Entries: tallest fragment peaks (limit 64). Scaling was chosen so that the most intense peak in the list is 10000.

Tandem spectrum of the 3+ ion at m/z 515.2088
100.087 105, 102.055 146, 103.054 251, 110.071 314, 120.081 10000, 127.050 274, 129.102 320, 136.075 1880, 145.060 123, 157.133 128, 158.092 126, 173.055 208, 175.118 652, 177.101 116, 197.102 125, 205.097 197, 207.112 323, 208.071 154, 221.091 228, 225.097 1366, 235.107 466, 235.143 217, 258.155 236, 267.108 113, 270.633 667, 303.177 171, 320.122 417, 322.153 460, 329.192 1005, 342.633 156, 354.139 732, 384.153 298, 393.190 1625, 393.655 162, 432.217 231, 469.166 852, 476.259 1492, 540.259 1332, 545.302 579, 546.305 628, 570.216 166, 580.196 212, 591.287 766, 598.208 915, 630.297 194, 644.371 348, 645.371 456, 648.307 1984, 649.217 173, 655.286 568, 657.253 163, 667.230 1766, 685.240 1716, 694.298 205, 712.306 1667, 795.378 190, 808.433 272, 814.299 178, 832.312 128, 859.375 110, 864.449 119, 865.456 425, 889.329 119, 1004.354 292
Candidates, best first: {"SHEDESFGDFAM[Oxidation]R": 0.99}
Chemical formula: C64H90N18O25S; Calculated mass: 1542.6045 Da; Matched intensity: 81%; Bond coverage: 11 of 12; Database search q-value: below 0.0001; Neutral mass: 1542.605 Da; Residues the ladder does not order: S1-H2
Matched peaks:
m/z 102.055: imm E
m/z 110.071: imm H
m/z 120.081: imm F
m/z 145.060: int(GD-CO)
m/z 158.092: y1-NH3
m/z 173.055: int(GD)
m/z 175.118: y1
m/z 177.101: int(FG-CO)
m/z 205.097: int(FG)
m/z 207.112: int(SF-CO)
m/z 225.097: b2
m/z 235.107: int(SF)
m/z 258.155: y2-CH4SO
m/z 267.108: int(HE)
m/z 270.633: y4(2+)
m/z 320.122: int(FGD)
m/z 322.153: y2
m/z 329.192: y3-CH4SO
m/z 354.139: b3
m/z 393.190: y3
m/z 469.166: b4
m/z 476.259: y4-CH4SO
m/z 540.259: y4
m/z 570.216: a5
m/z 580.196: b5-H2O
m/z 591.287: y5-CH4SO
m/z 598.208: b5
m/z 648.307: y6-CH4SO
m/z 655.286: y5
m/z 667.230: b6-H2O
m/z 685.240: b6
m/z 694.298: y6-H2O
m/z 712.306: y6
m/z 795.378: y7-CH4SO
m/z 814.299: b7-H2O
m/z 832.312: b7
m/z 859.375: y7
m/z 889.329: b8
m/z 1004.354: b9

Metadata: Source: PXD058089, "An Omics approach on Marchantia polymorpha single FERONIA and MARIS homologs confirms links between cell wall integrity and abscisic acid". Organism of origin: Marchantia polymorpha. Protease for the digest: trypsin. Fragmentation: HCD; instrument: Q Exactive Plus.